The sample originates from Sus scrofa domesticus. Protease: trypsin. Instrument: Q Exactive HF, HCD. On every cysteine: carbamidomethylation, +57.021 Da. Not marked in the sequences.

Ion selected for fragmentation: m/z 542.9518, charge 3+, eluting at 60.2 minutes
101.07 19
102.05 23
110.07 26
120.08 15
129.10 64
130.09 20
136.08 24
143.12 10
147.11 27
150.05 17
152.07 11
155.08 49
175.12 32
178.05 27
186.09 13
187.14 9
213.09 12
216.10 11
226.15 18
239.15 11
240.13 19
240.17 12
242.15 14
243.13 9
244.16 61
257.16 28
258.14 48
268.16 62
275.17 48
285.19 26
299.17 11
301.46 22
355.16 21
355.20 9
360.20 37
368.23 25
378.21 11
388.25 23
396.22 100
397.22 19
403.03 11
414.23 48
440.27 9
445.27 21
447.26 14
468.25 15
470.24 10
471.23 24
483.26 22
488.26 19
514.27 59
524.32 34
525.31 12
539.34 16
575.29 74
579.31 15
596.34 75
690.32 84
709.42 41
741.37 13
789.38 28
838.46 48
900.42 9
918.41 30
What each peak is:
  101.07 immonium Q
  102.05 immonium E
  175.12 y1
  226.15 b2
  355.16 int PEQ
  360.20 y3
  468.25 int PEQL
  470.24 y4-H2O
  471.23 y4-NH3
  483.26 b4
  488.26 y4
  575.29 y5
  579.31 b5-NH3
  596.34 b5
  690.32 y6
  709.42 b6
  741.37 y13-NH3 2+
  789.38 y7
  838.46 b7
  900.42 y8-H2O
  918.41 y8
Candidate: KPEQLLEVDSQANR (secure)
Modifications: none
Formula: C68H115N21O25
Error: -2.3 ppm
Matched intensity: 37%
Backbone bonds with an ion: 10 of 13
Neutral mass: 1625.834 Da